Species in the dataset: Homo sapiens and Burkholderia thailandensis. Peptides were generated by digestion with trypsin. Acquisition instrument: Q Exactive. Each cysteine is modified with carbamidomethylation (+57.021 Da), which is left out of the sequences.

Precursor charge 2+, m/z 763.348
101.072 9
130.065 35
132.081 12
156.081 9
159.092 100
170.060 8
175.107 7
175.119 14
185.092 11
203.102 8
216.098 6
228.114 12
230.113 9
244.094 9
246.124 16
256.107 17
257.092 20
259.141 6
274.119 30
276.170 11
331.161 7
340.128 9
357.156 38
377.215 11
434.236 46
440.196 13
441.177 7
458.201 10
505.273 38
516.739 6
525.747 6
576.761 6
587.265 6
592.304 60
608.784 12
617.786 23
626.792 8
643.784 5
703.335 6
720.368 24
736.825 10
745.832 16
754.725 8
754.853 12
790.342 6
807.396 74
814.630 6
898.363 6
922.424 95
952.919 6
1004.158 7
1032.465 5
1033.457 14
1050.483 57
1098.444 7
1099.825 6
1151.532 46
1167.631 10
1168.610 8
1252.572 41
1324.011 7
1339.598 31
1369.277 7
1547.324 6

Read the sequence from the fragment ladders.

The precursor m/z of 763.348 at charge 2+ translates to a neutral mass of 1524.681 Da.

y series (read from the C-terminus; start 19.018, water plus a proton):
y1 175.119: +156.101 = R
y2 276.170: +101.051 = T
y3 377.215: +101.045 = T
y4 434.236: +57.021 = G
y5 505.273: +71.037 = A
y6 592.304: +87.031 = S
y7 720.368: +128.064 = Q
y8 807.396: +87.028 = S
y9 922.424: +115.028 = D
y10 1050.483: +128.059 = Q
y11 1151.532: +101.049 = T
y12 1252.572: +101.040 = T
y13 1339.598: +87.026 = S
Intact peptide (MH+) less the final y ion: 186.09 = W

Matched to WSTTQDSQSAGTTR, 1524.680 Da calc.

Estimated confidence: firm, 99%
Fragment annotation: 101.072 immonium Q, 159.092 immonium W, 175.107 internal-TT-CO, 175.119 y1, 185.092 internal-TT-H2O, 203.102 internal-TT, 216.098 internal-SQ, 230.113 internal-TQ, 244.094 internal-QD, 246.124 a2, 256.107 b2-H2O, 259.141 y2-NH3, 274.119 b2, 276.170 y2, 331.161 internal-TTQ, 357.156 b3-H2O, 377.215 y3, 434.236 y4, 458.201 b4-H2O, 505.273 y5, 516.739 y10-H2O²⁺, 525.747 y10²⁺, 592.304 y6, 617.786 y12-H2O²⁺, 626.792 y12²⁺, 703.335 y7-NH3, 720.368 y7, 807.396 y8, 922.424 y9, 1032.465 y10-H2O, 1033.457 y10-NH3, 1050.483 y10, 1151.532 y11, 1252.572 y12, 1339.598 y13